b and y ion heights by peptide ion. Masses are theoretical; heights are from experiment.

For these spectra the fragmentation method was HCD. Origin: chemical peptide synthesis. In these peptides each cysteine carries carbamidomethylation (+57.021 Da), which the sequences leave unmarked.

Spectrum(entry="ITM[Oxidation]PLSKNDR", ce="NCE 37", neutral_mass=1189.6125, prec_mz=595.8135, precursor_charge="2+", peaks=[(829.453, 100, "y7"), (415.230, 28, "y7++"), (619.316, 26, "y5"), (175.119, 24, "y1"), (732.400, 11, "y6"), (488.748, 6, "y8++"), (532.284, 6, "y4"), (215.139, 5, "b2"), (404.189, 5, "y3"), (539.271, 2, "y9++")])

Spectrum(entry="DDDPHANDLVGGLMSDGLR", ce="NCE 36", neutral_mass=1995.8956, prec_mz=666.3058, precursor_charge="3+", peaks=[(905.451, 100, "y9"), (678.324, 80, "y6"), (345.224, 69, "y3"), (880.307, 62, "b8"), (547.283, 57, "y5"), (993.391, 38, "b9"), (175.119, 28, "y1"), (848.429, 19, "y8"), (1004.519, 14, "y10"), (651.237, 13, "b6"), (791.408, 11, "y7"), (460.251, 10, "y4"), (580.200, 10, "b5"), (1206.502, 8, "b12"), (231.061, 7, "b2"), (765.280, 7, "b7"), (1092.459, 3, "b10"), (346.088, 2, "b3")])

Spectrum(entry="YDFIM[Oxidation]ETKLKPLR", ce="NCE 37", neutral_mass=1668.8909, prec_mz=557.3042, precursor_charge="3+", peaks=[(385.256, 100, "y3"), (566.331, 75, "y9++"), (626.435, 75, "y5"), (279.098, 62, "b2"), (513.351, 61, "y4"), (175.119, 55, "y1"), (855.577, 53, "y7"), (622.873, 51, "y10++"), (984.620, 46, "y8"), (754.530, 40, "y6"), (696.408, 27, "y11++"), (428.292, 26, "y7++"), (753.921, 21, "y12++"), (1131.655, 16, "y9"), (492.814, 15, "y8++"), (426.166, 12, "b3"), (377.769, 6, "y6++"), (288.203, 4, "y2")])

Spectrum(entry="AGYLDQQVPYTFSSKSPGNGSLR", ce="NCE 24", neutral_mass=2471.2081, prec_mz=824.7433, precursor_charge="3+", peaks=[(799.402, 100, "y15++"), (1034.508, 51, "y19++"), (848.936, 42, "y16++"), (292.129, 36, "b3"), (912.966, 26, "y17++"), (976.995, 20, "y18++"), (875.426, 12, "b8"), (1091.050, 12, "y20++"), (520.240, 11, "b5"), (405.213, 9, "b4"), (700.374, 9, "y7"), (787.406, 9, "y8"), (776.357, 8, "b7"), (648.299, 6, "b6"), (545.286, 4, "y11++"), (669.344, 4, "y13++"), (1597.797, 4, "y15"), (618.820, 3, "y12++"), (750.876, 2, "y14++"), (1089.565, 2, "y11"), (501.770, 1, "y10++"), (1002.533, 1, "y10"), (1236.633, 1, "y12")])

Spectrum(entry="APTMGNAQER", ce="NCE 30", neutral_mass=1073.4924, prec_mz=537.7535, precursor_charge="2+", peaks=[(502.235, 100, "y9++"), (674.322, 92, "y6"), (906.410, 90, "y8"), (805.362, 74, "y7"), (169.097, 28, "b2"), (270.145, 22, "b3"), (617.300, 18, "y5"), (503.257, 11, "y4"), (175.119, 7, "y1"), (432.220, 6, "y3"), (1003.463, 5, "y9"), (304.162, 4, "y2"), (401.185, 4, "b4"), (403.185, 4, "y7++"), (453.709, 4, "y8++"), (458.207, 2, "b5"), (572.250, 2, "b6")])

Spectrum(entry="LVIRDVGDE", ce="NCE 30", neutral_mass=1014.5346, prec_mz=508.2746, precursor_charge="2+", peaks=[(803.389, 100, "y7"), (148.060, 42, "y1"), (868.489, 37, "b8"), (213.160, 33, "b2"), (753.462, 17, "b7"), (902.458, 17, "y8"), (263.087, 16, "y2"), (696.440, 15, "b6"), (690.305, 11, "y6"), (597.372, 10, "b5"), (320.109, 5, "y3"), (482.345, 3, "b4"), (434.748, 2, "b8++"), (299.190, 1, "b5++")])